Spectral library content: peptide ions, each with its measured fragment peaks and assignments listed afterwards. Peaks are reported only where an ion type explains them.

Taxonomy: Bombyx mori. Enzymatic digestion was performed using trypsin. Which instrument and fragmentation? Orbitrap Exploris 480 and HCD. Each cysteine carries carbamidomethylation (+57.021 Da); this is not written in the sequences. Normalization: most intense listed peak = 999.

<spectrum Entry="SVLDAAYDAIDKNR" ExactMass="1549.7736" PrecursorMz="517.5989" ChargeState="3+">
<mzs>158.093 159.113 175.119 187.108 258.107 272.134 289.163 300.156 350.134 358.703 416.218 417.258 421.172 497.753 515.252 532.285 533.278 560.275 568.788 626.305 645.369 716.407 831.434 994.497 1065.536 1136.576 1251.595</mzs>
<intensities>88 999 268 219 126 32 263 172 59 25 31 140 40 66 22 140 91 24 58 53 99 189 297 202 85 44 28</intensities>
<ann>"y1-NH3+" "a2+" "y1+" "b2+" "internal-DAA" "y2-NH3+" "y2+" "internal-LDA" "internal-AYD" "y6++" "y7++" "y3+" "internal-DAAY" "y8++" "y4-NH3+" "y4+" "y9++" "y10-NH3++" "y10++" "y11++" "y5+" "y6+" "y7+" "y8+" "y9+" "y10+" "y11+"</ann>
</spectrum>
Match probability: 99%

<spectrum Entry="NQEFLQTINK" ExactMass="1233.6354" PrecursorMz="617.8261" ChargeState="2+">
<mzs>129.103 130.087 147.113 187.143 212.103 215.114 215.140 225.099 226.083 228.135 230.114 240.099 242.150 243.109 243.145 244.133 258.109 261.156 277.120 325.188 329.182 343.201 355.125 372.150 374.241 389.220 390.204 475.289 490.268 502.190 551.800 585.340 586.324 603.348 716.432 846.481 863.501 974.535 975.526 992.544 1103.571</mzs>
<intensities>955 298 589 73 169 69 75 74 788 62 148 65 156 916 97 201 60 999 96 186 50 137 256 372 303 111 48 571 122 69 61 200 348 435 504 68 562 97 97 412 56</intensities>
<ann>"y1-H2O+" "y1-NH3+" "y1+" "internal-TI-CO" "internal-QT-H2O" "a2+" "internal-TI" "b2-H2O+" "b2-NH3+" "internal-IN" "internal-QT" "internal-QE-H2O" "internal-LQ" "b2+" "y2-H2O+" "y2-NH3+" "internal-QE" "y2+" "internal-EF" "internal-LQT-H2O" "internal-TIN" "internal-LQT" "b3-NH3+" "b3+" "y3+" "internal-FLQ" "internal-EFL" "y4+" "internal-FLQT" "b4-NH3+" "y9-H2O++" "y5-H2O+" "y5-NH3+" "y5+" "y6+" "y7-NH3+" "y7+" "y8-H2O+" "y8-NH3+" "y8+" "y9-NH3+"</ann>
</spectrum>
Match probability: 99%